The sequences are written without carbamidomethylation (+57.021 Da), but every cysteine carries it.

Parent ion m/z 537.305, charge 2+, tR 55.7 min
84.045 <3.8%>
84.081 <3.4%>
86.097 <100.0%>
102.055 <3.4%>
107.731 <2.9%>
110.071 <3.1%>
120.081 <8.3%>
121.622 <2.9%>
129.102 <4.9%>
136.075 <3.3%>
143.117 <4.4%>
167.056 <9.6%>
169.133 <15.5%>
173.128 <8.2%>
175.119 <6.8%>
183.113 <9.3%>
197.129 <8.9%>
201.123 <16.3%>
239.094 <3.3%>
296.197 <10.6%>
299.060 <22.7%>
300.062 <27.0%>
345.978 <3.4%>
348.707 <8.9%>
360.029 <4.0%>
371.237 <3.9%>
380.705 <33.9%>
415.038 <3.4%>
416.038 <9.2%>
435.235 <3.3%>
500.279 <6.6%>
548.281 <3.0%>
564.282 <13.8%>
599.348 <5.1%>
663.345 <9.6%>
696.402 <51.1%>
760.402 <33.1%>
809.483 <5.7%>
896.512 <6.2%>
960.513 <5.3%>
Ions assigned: 175.119 y1 +R; 435.235 y3 +LM(ox); 564.282 y4 +E; 663.345 y5 +V; 760.402 y6 +P; 380.705 y6²⁺; 960.513 y8 +SL; 201.123 b2 +IS; 371.237 y3-CH4SO; 500.279 y4-CH4SO; 599.348 y5-CH4SO; 696.402 y6-CH4SO; 348.707 y6-CH4SO²⁺; 809.483 y7-CH4SO; 183.113 b2-H2O; 296.197 b3-H2O; 173.128 a2; 169.133 PV-CO internal; 197.129 PV internal; 84.045 imm. E-H2O; 86.097 imm. L/I; 102.055 imm. E
Sequences that fit: {"ISLPVELM(ox)R": 0.99}
PTMs: oxidation on M8
Chemical formula: C47H84N12O14S
Calculated mass: 1072.5951 Da
Bonds covered: 7 of 8
Protein: Cholesterol oxidase (ASPBRDRAFT_204420, A0A1L9URA2)
Protein positions: 106-114
Taxon: Aspergillus brasiliensis
Order not fixed by the main ion series: L7-M8

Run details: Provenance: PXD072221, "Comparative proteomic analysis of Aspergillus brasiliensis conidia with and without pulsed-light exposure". The sample originates from Aspergillus brasiliensis CBS 101740. Conditions of this sample: strain: CBS 101740; material: conidia; treatment: pulsed light; dose: 1.24 J/cm2. Proteolysis: trypsin. MS instrument: Q Exactive HF.